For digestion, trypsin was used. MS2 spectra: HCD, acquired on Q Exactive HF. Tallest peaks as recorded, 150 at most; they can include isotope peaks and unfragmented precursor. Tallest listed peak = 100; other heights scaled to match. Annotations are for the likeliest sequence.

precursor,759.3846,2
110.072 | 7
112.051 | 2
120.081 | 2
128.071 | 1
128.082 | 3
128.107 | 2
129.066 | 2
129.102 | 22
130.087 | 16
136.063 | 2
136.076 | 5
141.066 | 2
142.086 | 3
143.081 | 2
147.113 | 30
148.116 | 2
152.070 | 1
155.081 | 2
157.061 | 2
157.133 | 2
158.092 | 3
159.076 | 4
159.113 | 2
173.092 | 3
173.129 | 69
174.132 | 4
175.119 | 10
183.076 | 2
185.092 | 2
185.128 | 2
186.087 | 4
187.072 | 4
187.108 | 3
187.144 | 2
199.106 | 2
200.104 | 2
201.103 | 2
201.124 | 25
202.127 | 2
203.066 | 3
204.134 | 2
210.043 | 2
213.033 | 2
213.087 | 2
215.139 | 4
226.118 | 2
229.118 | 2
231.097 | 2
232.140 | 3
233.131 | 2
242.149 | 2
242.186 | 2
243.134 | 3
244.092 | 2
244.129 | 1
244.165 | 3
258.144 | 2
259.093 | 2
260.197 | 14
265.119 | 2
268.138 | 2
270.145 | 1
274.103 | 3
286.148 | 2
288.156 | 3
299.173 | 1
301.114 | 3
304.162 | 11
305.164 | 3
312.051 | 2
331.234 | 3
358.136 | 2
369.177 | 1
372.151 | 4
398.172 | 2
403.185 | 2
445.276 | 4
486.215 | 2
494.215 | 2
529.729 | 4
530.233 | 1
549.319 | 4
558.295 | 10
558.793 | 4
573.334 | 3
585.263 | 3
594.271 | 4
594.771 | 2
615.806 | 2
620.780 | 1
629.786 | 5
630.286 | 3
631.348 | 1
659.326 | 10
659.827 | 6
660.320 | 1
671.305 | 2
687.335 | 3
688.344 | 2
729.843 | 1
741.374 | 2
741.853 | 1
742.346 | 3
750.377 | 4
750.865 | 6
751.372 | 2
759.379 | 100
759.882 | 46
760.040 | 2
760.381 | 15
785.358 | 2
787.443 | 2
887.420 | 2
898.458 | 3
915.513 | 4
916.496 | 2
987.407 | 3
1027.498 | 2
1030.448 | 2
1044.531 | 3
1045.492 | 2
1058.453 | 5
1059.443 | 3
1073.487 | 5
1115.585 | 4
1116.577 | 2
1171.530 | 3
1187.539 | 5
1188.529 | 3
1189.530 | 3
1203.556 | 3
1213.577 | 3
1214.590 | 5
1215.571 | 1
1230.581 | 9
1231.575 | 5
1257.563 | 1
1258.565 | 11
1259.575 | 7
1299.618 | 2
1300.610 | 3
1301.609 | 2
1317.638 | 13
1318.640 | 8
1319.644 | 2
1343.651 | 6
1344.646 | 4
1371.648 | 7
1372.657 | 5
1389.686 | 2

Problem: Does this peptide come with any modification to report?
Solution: No reportable modification.

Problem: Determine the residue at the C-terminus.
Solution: K (lysine).

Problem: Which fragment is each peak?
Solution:
- y1-H2O, 129.102
- y1-NH3, 130.087
- y1, 147.113
- y1 M+1, 148.116
- int. AL-CO, 157.133
- int. NA-CO, 158.092
- int. DA-CO, 159.076
- a2, 173.129
- a2 M+1, 174.132
- int. AL, 185.128
- int. NA, 186.087
- int. DA, 187.072
- b2, 201.124
- b2 M+1, 202.127
- int. SD, 203.066
- y2-H2O, 242.186
- int. EN, 244.092
- y2, 260.197
- b3-H2O, 270.145
- int. SDA, 274.103
- b3, 288.156
- int. NAL, 299.173
- int. GEN, 301.114
- y3, 331.234
- int. GENA, 372.151
- b4, 403.185
- y4, 445.276
- y10^2, 558.295
- y10^2 M+1, 558.793
- b11-H2O^2, 585.263
- b11^2, 594.271
- b11^2 M+1, 594.771
- y11^2, 615.806
- b12-H2O^2, 620.780
- b12^2, 629.786
- b12^2 M+1, 630.286
- y6, 631.348
- y12^2, 659.326
- y12^2 M+1, 659.827
- prec-H2O^2, 750.377
- prec-NH3^2, 750.865
- prec-NH3^2 M+1, 751.372
- prec^2, 759.379
- prec^2 M+1, 759.882
- prec^2 M+2, 760.381
- y7, 787.443
- b8, 887.420
- y8, 915.513
- y9, 1044.531
- a10, 1045.492
- b10, 1073.487
- y10, 1115.585
- b11, 1187.539
- y11-NH3, 1213.577
- b12, 1258.565
- b12 M+1, 1259.575
- y12-H2O, 1299.618
- y12-NH3, 1300.610
- y12-NH3 M+1, 1301.609
- y12, 1317.638
- y12 M+1, 1318.640
- y12 M+2, 1319.644
- a13, 1343.651
- a13 M+1, 1344.646
- b13, 1371.648
- b13 M+1, 1372.657

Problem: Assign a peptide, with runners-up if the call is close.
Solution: SISDAEQRGENALK
Chance of being right: 0.99
Other contenders: none close

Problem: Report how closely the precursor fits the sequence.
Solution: That is an error of +4.3 ppm, since the calculated m/z is 759.3814.